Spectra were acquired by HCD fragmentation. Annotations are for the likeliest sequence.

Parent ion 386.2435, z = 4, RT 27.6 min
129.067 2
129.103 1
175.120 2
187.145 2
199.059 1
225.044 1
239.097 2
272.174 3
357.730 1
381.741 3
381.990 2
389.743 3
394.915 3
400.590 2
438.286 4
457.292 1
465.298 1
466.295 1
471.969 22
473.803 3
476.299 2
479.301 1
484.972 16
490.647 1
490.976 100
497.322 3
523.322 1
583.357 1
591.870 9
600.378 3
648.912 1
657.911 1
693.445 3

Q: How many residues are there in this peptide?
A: The peptide is 14 residues long.

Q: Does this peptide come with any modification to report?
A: None to report.

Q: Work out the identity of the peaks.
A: [(490.976, "y13^3"), (471.969, "y12^3"), (591.870, "y10-NH3^2"), (438.286, "y11^3"), (600.378, "y10^2"), (497.322, "y4"), (272.174, "y2"), (381.741, "parent-H2O^4"), (693.445, "y6"), (473.803, "y8^2"), (129.067, "b2"), (175.120, "y1"), (400.590, "y10^3"), (381.990, "parent-NH3^4"), (523.322, "b10^2")]

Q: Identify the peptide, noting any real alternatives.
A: AGTLPRPRPVPKPR
Certainty: 99%

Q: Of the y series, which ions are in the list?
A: y1, y2, y4, y6, y8, y10, y11, y12 and y13.

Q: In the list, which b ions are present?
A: b2 and b10.